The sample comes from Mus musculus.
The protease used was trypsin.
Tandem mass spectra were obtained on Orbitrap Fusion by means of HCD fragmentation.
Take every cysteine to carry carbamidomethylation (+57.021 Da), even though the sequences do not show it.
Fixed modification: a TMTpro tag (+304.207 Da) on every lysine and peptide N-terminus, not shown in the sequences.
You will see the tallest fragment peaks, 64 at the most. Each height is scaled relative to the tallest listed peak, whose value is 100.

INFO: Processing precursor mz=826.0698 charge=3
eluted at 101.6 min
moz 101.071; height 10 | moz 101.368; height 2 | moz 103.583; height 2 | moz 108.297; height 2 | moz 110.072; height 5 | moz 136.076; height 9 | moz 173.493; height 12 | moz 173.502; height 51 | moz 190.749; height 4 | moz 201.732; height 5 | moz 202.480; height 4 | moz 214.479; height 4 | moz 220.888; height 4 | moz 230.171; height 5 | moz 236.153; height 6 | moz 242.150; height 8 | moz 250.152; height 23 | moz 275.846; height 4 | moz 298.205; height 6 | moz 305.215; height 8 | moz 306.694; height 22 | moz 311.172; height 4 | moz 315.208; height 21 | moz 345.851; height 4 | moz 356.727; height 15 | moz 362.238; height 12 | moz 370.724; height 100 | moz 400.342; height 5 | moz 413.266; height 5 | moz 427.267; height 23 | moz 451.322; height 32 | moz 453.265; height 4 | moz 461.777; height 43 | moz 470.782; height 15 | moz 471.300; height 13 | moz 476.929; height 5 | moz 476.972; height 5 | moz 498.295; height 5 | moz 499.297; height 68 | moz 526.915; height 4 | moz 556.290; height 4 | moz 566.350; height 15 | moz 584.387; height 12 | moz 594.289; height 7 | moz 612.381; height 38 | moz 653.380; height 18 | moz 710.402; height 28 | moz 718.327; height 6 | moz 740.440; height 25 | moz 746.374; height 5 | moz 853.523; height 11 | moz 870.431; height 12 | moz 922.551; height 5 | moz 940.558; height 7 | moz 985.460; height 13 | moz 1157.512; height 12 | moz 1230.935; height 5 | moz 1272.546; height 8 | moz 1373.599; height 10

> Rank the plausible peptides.
GHIQLSYTDGDDCGSDK (0.99)

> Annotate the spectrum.
101.071 is imm Q; 110.072 is imm H; 136.076 is imm Y; 242.150 is IQ internal; 250.152 is b2^2; 305.215 is cleaved tag; 306.694 is b3^2; 362.238 is b1; 370.724 is b4^2; 427.267 is b5^2; 451.322 is y1; 461.777 is b6-18^2; 470.782 is b6^2; 471.300 is a2; 499.297 is b2; 566.350 is y2; 584.387 is a3; 612.381 is b3; 653.380 is y3; 710.402 is y4; 740.440 is b4; 746.374 is b11^2; 853.523 is b5; 870.431 is y5; 922.551 is b6-18; 940.558 is b6; 985.460 is y6; 1157.512 is y8; 1272.546 is y9

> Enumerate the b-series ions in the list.
b1, b2, b3, b4, b5, b6 and b11.

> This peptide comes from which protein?
Cation-independent mannose-6-phosphate receptor (Igf2r, Q07113), residues 554 to 570.